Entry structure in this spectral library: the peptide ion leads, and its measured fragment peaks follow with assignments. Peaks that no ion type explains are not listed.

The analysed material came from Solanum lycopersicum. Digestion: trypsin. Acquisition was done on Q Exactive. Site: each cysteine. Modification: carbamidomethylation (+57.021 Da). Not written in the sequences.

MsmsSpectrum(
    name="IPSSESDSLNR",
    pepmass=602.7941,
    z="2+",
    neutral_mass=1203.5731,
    mz=[157.097, 173.128, 175.120, 183.149, 185.093, 201.124, 489.278, 546.254, 691.336, 820.379, 907.415, 976.440, 994.442, 1091.494],
    intensity=[17, 45, 10, 6, 20, 21, 32, 59, 32, 16, 63, 8, 100, 32],
    label=["int PS-CO", "int SL-CO", "y1", "a2", "int PS", "int SL", "y4", "y10 2+", "y6", "y7", "y8", "y9-H2O", "y9", "y10"]
)
Estimated confidence: 0.99

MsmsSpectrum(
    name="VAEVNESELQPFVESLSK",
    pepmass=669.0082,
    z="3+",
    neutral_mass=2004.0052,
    mz=[120.081, 129.102, 143.118, 147.112, 171.113, 199.072, 201.124, 217.083, 217.134, 229.119, 234.145, 242.150, 244.093, 245.129, 300.155, 343.162, 344.197, 399.224, 434.261, 453.750, 473.240, 560.269, 563.303, 642.310, 662.373, 711.328, 809.438, 840.380, 858.379, 906.494, 1017.530],
    intensity=[17, 12, 8, 4, 22, 4, 4, 6, 20, 4, 10, 16, 9, 22, 16, 4, 4, 4, 13, 28, 10, 6, 17, 9, 23, 6, 20, 10, 15, 100, 10],
    label=["immonium F", "y1-H2O", "a2", "y1", "b2", "int ES-H2O", "int SL", "int ES", "int PF-CO", "int EV", "y2", "int LQ", "int NE", "int PF", "b3", "int EVN", "int PFV", "b4", "y4", "y8 2+", "int PFVE", "int PFVES", "y5", "b6", "y6", "b7-H2O", "y7", "b8-H2O", "b8", "y8", "y9-NH3"]
)
Estimated confidence: 0.99